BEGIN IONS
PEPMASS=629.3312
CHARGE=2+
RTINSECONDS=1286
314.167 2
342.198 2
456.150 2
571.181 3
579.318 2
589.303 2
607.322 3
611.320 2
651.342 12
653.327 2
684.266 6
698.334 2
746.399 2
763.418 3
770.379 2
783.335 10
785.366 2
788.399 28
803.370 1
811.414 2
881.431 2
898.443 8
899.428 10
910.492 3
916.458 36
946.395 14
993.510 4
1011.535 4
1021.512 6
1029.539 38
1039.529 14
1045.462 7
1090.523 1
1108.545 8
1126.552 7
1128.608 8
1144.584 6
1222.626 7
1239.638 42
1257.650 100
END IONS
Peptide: EVIQHRFESL
ID confidence: 0.99
Other candidates: none
Elemental formula: C56H88N16O17; Precursor error: -2.8 ppm; Matched intensity: 72%; Bonds covered: 9 of 9; Source protein: Spectrin beta chain, non-erythrocytic 1 (SPTBN1, Q01082); Location: 885-894; Organism: Homo sapiens; Observed mass: 1256.648 Da; Order taken from the database: none
Interpreted peaks: 342.198 is b3; 579.318 is a5; 589.303 is b5-H2O; 607.322 is b5; 651.342 is y5; 746.399 is b6-NH3; 763.418 is b6; 770.379 is y6-H2O; 788.399 is y6; 898.443 is y7-H2O; 899.428 is y7-NH3; 910.492 is b7; 916.458 is y7; 1011.535 is y8-H2O; 1021.512 is b8-H2O; 1029.539 is y8; 1039.529 is b8; 1108.545 is b9-H2O; 1126.552 is b9; 1128.608 is y9; 1257.650 is precursor

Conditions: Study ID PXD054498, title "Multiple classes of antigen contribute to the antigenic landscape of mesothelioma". The sample originates from Homo sapiens. Recorded for this sample: material: pleural effusion cells; clinical group: epithelioid malignant pleural mesothelioma; extract: HLA class I peptides (W6/32 immunoprecipitation). Protease: none. Acquired on Bruker Daltonics timsTOF series.